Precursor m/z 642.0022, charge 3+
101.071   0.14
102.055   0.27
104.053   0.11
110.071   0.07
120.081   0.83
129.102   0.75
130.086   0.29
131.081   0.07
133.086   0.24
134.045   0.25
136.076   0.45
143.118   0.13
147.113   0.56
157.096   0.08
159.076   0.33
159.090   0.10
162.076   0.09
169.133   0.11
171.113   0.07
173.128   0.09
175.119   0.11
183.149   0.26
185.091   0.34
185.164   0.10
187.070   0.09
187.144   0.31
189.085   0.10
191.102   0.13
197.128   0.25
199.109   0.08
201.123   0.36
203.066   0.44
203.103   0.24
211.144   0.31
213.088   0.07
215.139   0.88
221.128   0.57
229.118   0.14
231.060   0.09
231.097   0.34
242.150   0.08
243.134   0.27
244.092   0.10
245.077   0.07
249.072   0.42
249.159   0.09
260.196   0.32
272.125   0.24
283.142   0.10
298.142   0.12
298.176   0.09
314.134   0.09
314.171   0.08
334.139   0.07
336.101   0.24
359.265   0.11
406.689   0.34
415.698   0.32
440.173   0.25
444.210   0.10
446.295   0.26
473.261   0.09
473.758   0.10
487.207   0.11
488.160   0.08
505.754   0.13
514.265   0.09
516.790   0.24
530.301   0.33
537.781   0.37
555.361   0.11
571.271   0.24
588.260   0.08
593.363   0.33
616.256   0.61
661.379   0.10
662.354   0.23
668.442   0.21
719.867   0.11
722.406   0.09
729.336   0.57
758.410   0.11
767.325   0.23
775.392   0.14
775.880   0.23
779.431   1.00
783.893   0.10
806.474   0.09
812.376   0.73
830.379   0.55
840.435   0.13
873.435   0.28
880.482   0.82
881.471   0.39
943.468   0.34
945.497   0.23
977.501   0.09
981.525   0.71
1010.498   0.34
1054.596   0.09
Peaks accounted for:
102.06  imm(E)
120.08  imm(F)
129.10  y1-H2O+
130.09  y1-NH3+
147.11  y1+
215.14  y4-NH3++
260.20  y2+
334.14  int. GEF
359.27  y3+
406.69  b7-H2O++
415.70  b7++
446.30  y4+
487.21  b4+
488.16  int. NDEE
588.26  a5+
593.36  y5+
616.26  b5+
722.41  y6+
729.34  b6+
775.39  y14-NH3++
779.43  y7+
812.38  b7-H2O+
830.38  b7+
880.48  y8+
943.47  b8+
981.53  y9+
Shortlist:
1) KNDEEITLTTGEFSVLK (firm, 99%)
Modifications: none
Mass error: +0.6 ppm
Matched intensity: 45%
Bond coverage: 13 of 16
Stretches of unproven order: K1-E4

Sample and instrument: enzyme=trypsin. MS instrument: Q Exactive HF | fragmentation: HCD.